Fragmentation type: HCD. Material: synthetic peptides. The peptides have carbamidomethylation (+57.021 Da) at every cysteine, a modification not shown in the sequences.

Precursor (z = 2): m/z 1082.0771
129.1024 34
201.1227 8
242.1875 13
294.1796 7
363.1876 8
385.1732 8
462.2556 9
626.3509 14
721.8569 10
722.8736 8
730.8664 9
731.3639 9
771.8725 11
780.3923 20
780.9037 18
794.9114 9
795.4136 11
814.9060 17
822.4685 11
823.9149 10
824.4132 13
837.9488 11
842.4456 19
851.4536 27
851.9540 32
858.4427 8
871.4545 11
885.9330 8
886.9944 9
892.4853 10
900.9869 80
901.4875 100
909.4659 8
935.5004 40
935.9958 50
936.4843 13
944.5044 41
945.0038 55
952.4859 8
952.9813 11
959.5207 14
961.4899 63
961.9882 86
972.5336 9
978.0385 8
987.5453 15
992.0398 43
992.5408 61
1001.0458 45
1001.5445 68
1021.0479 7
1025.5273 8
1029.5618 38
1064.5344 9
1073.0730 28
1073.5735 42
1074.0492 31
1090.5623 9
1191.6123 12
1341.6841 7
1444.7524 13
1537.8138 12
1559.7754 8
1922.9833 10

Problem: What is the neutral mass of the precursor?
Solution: 2162.140 Da, where the mass equals 2 times (m/z − 1.00728).

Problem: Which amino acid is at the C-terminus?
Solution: That is serine (S).

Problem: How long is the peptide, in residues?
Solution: A total of 22 residues.

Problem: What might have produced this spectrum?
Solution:
1. IKPASEPVHMTGPVGSLVSLGS (very high, 99%)

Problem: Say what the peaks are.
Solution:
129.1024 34 ?
201.1227 8 int(SL)
242.1875 13 b2
294.1796 7 ?
363.1876 8 y4
385.1732 8 int(PASE)
462.2556 9 y5
626.3509 14 b6
721.8569 10 ?
722.8736 8 b14^2
730.8664 9 ?
731.3639 9 ?
771.8725 11 ?
780.3923 20 ?
780.9037 18 ?
794.9114 9 b16^2
795.4136 11 b16^2 13C
814.9060 17 ?
822.4685 11 b8
823.9149 10 ?
824.4132 13 ?
837.9488 11 ?
842.4456 19 b17-H2O^2
851.4536 27 b17^2
851.9540 32 b17^2 13C
858.4427 8 ?
871.4545 11 ?
885.9330 8 ?
886.9944 9 ?
892.4853 10 b18-NH3^2
900.9869 80 b18^2
901.4875 100 b18^2 13C
909.4659 8 ?
935.5004 40 b19-H2O^2
935.9958 50 b19-NH3^2
936.4843 13 ?
944.5044 41 b19^2
945.0038 55 b19^2 13C
952.4859 8 y20-H2O^2
952.9813 11 y20-H2O^2 13C
959.5207 14 b9
961.4899 63 y20^2
961.9882 86 y20^2 13C
972.5336 9 y11
978.0385 8 ?
987.5453 15 ?
992.0398 43 b20-H2O^2
992.5408 61 b20-NH3^2
1001.0458 45 b20^2
1001.5445 68 b20^2 13C
1021.0479 7 b21-NH3^2
1025.5273 8 y21^2
1029.5618 38 b21^2
1064.5344 9 ?
1073.0730 28 p-H2O^2
1073.5735 42 y12
1074.0492 31 ?
1090.5623 9 b10
1191.6123 12 b11
1341.6841 7 y14
1444.7524 13 b14
1537.8138 12 y16
1559.7754 8 ?
1922.9833 10 ?

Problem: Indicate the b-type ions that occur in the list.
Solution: b2, b6, b8, b9, b10, b11, b14, b16, b17, b18, b19, b20 and b21.